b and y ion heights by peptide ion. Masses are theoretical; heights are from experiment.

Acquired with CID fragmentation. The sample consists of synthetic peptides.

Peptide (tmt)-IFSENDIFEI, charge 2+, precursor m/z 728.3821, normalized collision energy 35
1. 261.145 : 10 y2
2. 343.254 : 2 b1
3. 408.213 : 21 y3
4. 490.323 : 7 b2
5. 706.397 : 17 b4
6. 820.440 : 2 b5
7. 935.467 : 14 b6
8. 966.441 : 5 y8
9. 1048.551 : 100 b7
10. 1195.620 : 43 b8
11. 1324.662 : 5 b9

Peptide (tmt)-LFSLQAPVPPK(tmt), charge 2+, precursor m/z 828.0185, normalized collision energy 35
1. 343.254 : 4 b1
2. 376.276 : 38 y1
3. 473.328 : 9 y2
4. 483.303 : 2 y7++
5. 490.323 : 6 b2
6. 570.381 : 100 y3
7. 577.355 : 9 b3
8. 669.450 : 3 y4
9. 690.439 : 15 b4
10. 766.502 : 37 y5
11. 818.497 : 25 b5
12. 837.540 : 7 y6
13. 889.534 : 70 b6
14. 965.598 : 6 y7
15. 986.587 : 5 b7
16. 1078.682 : 3 y8
17. 1085.656 : 58 b8
18. 1165.714 : 4 y9
19. 1312.783 : 4 y10

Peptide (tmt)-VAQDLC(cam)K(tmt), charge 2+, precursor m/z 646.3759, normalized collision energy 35
1. 329.239 : 66 b1
2. 376.276 : 54 y1
3. 400.276 : 44 b2
4. 446.742 : 3 y5++
5. 528.334 : 47 b3
6. 536.306 : 39 y2
7. 649.390 : 12 y3
8. 756.445 : 19 b5
9. 764.417 : 38 y4
10. 892.476 : 31 y5
11. 916.476 : 19 b6
12. 963.513 : 100 y6

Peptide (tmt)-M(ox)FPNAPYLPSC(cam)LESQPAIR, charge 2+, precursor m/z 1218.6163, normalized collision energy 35
1. 456.293 : 22 y4
2. 524.274 : 22 b2
3. 671.383 : 44 y6
4. 735.370 : 11 b4
5. 806.407 : 33 b5
6. 1030.517 : 22 y18++
7. 1066.523 : 11 b7
8. 1179.607 : 44 b8
9. 1257.626 : 100 y11
10. 1370.710 : 22 y12
11. 1630.826 : 89 y14
12. 1701.863 : 22 y15
13. 1912.959 : 44 y17

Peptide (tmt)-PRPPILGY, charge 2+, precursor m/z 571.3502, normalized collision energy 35
1. 182.081 : 16 y1
2. 239.103 : 26 y2
3. 339.218 : 9 b4++
4. 352.187 : 8 y3
5. 395.760 : 38 b5++
6. 452.303 : 100 b6++
7. 465.271 : 2 y4
8. 480.813 : 75 b7++
9. 483.324 : 27 b2
10. 562.324 : 16 y5
11. 659.376 : 48 y6
12. 790.514 : 50 b5
13. 815.477 : 4 y7
14. 903.598 : 39 b6
15. 960.619 : 18 b7

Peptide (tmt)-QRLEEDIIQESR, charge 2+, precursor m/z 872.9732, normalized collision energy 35
1. 262.151 : 10 y2
2. 358.229 : 2 b1
3. 391.194 : 1 y3
4. 500.767 : 7 b6++
5. 514.330 : 7 b2
6. 519.252 : 4 y4
7. 557.309 : 4 b7++
8. 559.770 : 3 y9++
9. 613.851 : 9 b8++
10. 616.312 : 3 y10++
11. 627.414 : 4 b3
12. 632.336 : 3 y5
13. 677.880 : 2 b9++
14. 694.362 : 2 y11++
15. 742.401 : 18 b10++
16. 745.420 : 100 y6
17. 756.457 : 25 b4
18. 785.917 : 14 b11++
19. 860.447 : 12 y7
20. 885.499 : 16 b5
21. 989.490 : 16 y8
22. 1000.526 : 87 b6
23. 1113.610 : 6 b7
24. 1118.532 : 4 y9
25. 1226.694 : 5 b8
26. 1231.616 : 17 y10
27. 1354.753 : 4 b9
28. 1387.718 : 3 y11
29. 1483.795 : 33 b10
30. 1570.827 : 7 b11